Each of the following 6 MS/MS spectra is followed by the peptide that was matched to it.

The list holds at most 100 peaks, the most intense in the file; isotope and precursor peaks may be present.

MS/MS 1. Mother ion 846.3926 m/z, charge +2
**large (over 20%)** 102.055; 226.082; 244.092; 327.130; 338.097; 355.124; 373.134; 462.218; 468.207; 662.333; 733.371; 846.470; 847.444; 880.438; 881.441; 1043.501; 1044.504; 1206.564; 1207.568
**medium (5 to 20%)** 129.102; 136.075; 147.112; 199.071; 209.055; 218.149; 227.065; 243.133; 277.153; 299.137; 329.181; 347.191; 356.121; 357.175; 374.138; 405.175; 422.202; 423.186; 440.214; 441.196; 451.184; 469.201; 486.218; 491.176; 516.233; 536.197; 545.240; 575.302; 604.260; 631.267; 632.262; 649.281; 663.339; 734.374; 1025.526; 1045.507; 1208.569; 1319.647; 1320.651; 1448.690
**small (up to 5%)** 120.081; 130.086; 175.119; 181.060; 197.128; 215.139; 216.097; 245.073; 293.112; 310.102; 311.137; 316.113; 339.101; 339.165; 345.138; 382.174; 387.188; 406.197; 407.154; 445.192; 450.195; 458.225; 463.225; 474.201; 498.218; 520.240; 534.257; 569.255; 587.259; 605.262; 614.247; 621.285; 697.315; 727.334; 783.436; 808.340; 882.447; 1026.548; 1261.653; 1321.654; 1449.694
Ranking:
  ENELYYFASIDEAK (prob. 99%)
Identified fragments: 102.055 a1; 120.081 imm F; 129.102 y1-H2O; 130.086 y1-NH3; 136.075 imm Y; 147.112 y1; 215.139 int(EL-CO); 216.097 a2; 218.149 y2; 226.082 b2-H2O; 227.065 b2-NH3; 243.133 int(EL); 244.092 b2; 277.153 int(LY); 311.137 int(YF); 316.113 int(DEA); 329.181 y3-H2O; 339.165 int(NEL-H2O); 345.138 a3; 347.191 y3; 355.124 b3-H2O; 357.175 int(NEL); 373.134 b3; 374.138 b3 M+1; 382.174 int(YFA); 387.188 int(ASID); 406.197 int(ELY); 440.214 int(LYY); 445.192 y4-NH3; 458.225 a4; 462.218 y4; 463.225 y4 M+1; 468.207 b4-H2O; 474.201 int(YYF); 486.218 b4; 520.240 int(NELY); 545.240 int(YYFA); 569.255 int(ELYY); 575.302 y5; 621.285 a5; 631.267 b5-H2O; 649.281 b5; 662.333 y6; 663.339 y6 M+1; 733.371 y7; 734.374 y7 M+1; 880.438 y8; 881.441 y8 M+1; 882.447 y8 M+2; 1043.501 y9; 1044.504 y9 M+1; 1045.507 y9 M+2; 1206.564 y10; 1207.568 y10 M+1; 1208.569 y10 M+2; 1319.647 y11; 1320.651 y11 M+1; 1321.654 y11 M+2; 1448.690 y12; 1449.694 y12 M+1

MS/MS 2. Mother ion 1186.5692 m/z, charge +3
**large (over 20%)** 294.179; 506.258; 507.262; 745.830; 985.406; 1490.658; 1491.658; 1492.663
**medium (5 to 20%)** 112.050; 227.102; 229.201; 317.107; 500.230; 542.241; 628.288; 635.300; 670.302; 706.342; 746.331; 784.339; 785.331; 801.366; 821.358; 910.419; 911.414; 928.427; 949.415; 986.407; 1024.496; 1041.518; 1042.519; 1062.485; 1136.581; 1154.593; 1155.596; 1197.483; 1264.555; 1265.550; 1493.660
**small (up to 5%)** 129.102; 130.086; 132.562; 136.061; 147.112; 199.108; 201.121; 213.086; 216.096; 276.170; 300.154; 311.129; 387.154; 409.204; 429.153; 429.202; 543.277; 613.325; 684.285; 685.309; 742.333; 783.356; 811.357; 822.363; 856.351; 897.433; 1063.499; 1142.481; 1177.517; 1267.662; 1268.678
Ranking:
  ADIEAQGGSVLLLSGGDINTGVPESDLQDAEPDFK (prob. 90%)
Identified fragments: 129.102 y1-H2O; 130.086 y1-NH3; 147.112 y1; 199.108 int(PE-CO); 201.121 int(LS); 213.086 int(PD); 216.096 int(NT); 227.102 int(PE); 276.170 y2-H2O; 294.179 y2; 300.154 b3; 317.107 int(SGGD); 409.204 y3; 429.202 b4; 500.230 b5; 506.258 y4; 507.262 y4 M+1; 542.241 int(PESDL); 628.288 b6; 635.300 y5; 670.302 int(PESDLQ); 685.309 b7; 706.342 y6; 742.333 b8; 745.830 y13(2+); 746.331 y13(2+) M+1; 811.357 b9-H2O; 821.358 y7; 822.363 y7 M+1; 910.419 b10-H2O; 911.414 b10-H2O M+1; 928.427 b10; 949.415 y8; 1024.496 b11-NH3; 1041.518 b11; 1042.519 b11 M+1; 1062.485 y9; 1136.581 b12-H2O; 1154.593 b12; 1155.596 b12 M+1; 1177.517 y10; 1264.555 y11; 1265.550 y11 M+1; 1267.662 b13; 1490.658 y13; 1491.658 y13 M+1; 1492.663 y13 M+2; 1493.660 y13 M+3

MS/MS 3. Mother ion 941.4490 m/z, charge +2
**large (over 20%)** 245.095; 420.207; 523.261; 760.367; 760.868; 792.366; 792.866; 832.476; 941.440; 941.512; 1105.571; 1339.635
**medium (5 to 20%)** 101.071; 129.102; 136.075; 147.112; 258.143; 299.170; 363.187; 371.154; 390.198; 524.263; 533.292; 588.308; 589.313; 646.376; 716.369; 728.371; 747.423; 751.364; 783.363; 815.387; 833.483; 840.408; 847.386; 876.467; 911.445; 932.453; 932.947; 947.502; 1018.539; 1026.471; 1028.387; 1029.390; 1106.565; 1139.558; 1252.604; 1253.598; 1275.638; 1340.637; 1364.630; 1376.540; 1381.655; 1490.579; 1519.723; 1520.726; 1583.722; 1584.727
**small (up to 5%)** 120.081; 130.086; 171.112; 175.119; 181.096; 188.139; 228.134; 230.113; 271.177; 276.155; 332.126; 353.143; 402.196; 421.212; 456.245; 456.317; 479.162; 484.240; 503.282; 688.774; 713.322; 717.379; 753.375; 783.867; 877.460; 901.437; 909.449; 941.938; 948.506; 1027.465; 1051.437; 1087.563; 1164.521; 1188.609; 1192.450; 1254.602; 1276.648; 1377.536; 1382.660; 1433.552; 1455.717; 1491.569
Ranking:
  IGQPM[Oxidation]SM[Oxidation]SAAETLIGSEK (prob. 99%)
Identified fragments: 101.071 imm Q; 129.102 y1-H2O; 130.086 y1-NH3; 147.112 y1; 171.112 b2; 230.113 int(SAA); 245.095 int(PM[Oxidation]); 258.143 y2-H2O; 271.177 a3; 276.155 y2; 299.170 b3; 332.126 int(PM[Oxidation]S); 363.187 y3; 402.196 y4-H2O; 420.207 y4; 421.212 y4 M+1; 479.162 int(PM[Oxidation]SM[Oxidation]); 533.292 y5; 646.376 y6; 747.423 y7; 760.367 y15-CH4SO(2+); 760.868 y15-CH4SO(2+) M+1; 783.363 y15-H2O(2+); 783.867 y15-H2O(2+) M+1; 792.366 y15(2+); 792.866 y15(2+) M+1; 847.386 y16-H2O(2+); 876.467 y8; 909.449 precursor-CH4SO(2+); 947.502 y9; 948.506 y9 M+1; 1018.539 y10; 1087.563 y11-H2O; 1105.571 y11; 1106.565 y11 M+1; 1188.609 y12-CH4SO; 1252.604 y12; 1275.638 y13-CH4SO; 1276.648 y13-CH4SO M+1; 1339.635 y13; 1340.637 y13 M+1; 1455.717 b15-CH4SO; 1519.723 b15; 1520.726 b15 M+1; 1583.722 y15; 1584.727 y15 M+1

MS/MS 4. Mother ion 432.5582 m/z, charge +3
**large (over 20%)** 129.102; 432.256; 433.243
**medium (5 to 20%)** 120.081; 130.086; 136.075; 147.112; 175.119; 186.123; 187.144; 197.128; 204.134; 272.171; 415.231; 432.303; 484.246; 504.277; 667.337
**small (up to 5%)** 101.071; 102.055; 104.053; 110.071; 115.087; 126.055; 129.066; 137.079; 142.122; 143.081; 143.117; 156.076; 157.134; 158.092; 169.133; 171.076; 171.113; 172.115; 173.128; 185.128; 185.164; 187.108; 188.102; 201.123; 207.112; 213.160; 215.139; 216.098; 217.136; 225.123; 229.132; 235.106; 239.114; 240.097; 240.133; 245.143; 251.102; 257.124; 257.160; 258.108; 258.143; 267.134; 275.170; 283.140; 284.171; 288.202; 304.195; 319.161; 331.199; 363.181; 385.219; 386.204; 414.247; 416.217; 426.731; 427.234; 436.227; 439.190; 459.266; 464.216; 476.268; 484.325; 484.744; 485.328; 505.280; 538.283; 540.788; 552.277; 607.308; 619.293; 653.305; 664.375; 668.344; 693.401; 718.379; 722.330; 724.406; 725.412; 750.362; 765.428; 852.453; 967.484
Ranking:
  NTLDGKYTQQK (prob. 99%)
Identified fragments: 101.071 imm Q; 129.102 y1-H2O; 130.086 y1-NH3; 136.075 imm Y; 137.079 imm Y M+1; 147.112 y1; 188.102 a2; 216.098 b2; 257.160 y2-H2O; 258.143 y2-NH3; 275.170 y2; 385.219 y3-H2O; 386.204 y3-NH3; 426.731 y7(2+); 427.234 y7(2+) M+1; 464.216 int(DGKY); 484.246 y8(2+); 484.744 y8(2+) M+1; 504.277 y4; 505.280 y4 M+1; 540.788 y9(2+); 667.337 y5; 668.344 y5 M+1; 852.453 y7; 967.484 y8

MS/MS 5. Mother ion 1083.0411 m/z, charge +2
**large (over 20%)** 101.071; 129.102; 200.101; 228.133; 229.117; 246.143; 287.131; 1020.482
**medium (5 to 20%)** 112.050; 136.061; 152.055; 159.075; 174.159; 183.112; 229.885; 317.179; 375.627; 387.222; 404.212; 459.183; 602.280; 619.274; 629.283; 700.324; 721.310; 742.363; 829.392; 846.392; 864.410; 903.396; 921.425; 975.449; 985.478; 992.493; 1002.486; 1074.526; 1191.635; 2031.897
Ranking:
  VSISTTM[Oxidation]GAGVAVDQNTLSAQV (prob. 90%)
Identified fragments: 101.071 imm Q; 228.133 y2-H2O; 229.117 y2-NH3; 246.143 y2; 287.131 int(SAQ); 317.179 y3; 387.222 b4; 404.212 y4; 459.183 int(DQNT); 846.392 b9-H2O; 864.410 b9; 921.425 b10; 975.449 y9; 1002.486 b11-H2O; 1020.482 b11; 1074.526 y10

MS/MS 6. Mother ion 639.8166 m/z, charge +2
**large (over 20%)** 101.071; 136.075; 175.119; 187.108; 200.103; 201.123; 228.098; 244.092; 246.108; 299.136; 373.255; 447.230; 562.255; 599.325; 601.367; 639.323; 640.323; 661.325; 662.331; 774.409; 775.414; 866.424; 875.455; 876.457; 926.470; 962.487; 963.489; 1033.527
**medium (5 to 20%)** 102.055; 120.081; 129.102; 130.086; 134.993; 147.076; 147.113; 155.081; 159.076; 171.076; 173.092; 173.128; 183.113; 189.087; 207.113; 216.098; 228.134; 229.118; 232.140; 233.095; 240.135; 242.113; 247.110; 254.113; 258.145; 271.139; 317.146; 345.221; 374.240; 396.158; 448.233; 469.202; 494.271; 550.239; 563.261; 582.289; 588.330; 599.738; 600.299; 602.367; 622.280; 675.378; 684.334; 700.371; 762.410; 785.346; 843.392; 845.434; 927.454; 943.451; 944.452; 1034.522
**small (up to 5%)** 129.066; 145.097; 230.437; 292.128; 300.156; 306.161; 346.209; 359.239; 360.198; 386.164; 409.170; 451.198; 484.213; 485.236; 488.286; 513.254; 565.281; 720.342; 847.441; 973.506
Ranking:
  SGTASTLVDSQGR (prob. 99%)
Identified fragments: 101.071 imm Q; 145.097 int(TA-CO); 155.081 int(TA-H2O); 159.076 int(GT); 171.076 int(ST-H2O); 173.092 int(TA); 175.119 y1; 189.087 int(ST); 216.098 int(SQ); 228.098 b3-H2O; 232.140 y2; 246.108 b3; 247.110 b3 M+1; 299.136 b4-H2O; 317.146 b4; 360.198 y3; 386.164 b5-H2O; 447.230 y4; 448.233 y4 M+1; 562.255 y5; 563.261 y5 M+1; 600.299 b7-H2O; 661.325 y6; 662.331 y6 M+1; 774.409 y7; 775.414 y7 M+1; 875.455 y8; 876.457 y8 M+1; 962.487 y9; 963.489 y9 M+1; 1033.527 y10; 1034.522 y10 M+1

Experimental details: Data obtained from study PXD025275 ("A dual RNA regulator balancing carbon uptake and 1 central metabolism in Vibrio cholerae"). The sample comes from Vibrio cholerae O1 biovar El Tor str. N16961. Co-immunoprecipitation proteomics to identify proteins binding the small protein VcdP in Vibrio cholerae. Wild-type cells carrying an empty vector control or a SPA-tagged VcdP over-expression plasmid were pulled down with anti-FLAG antibody, in three replicates each. Enzyme used for proteolysis: trypsin. Acquired on Q Exactive Plus with HCD.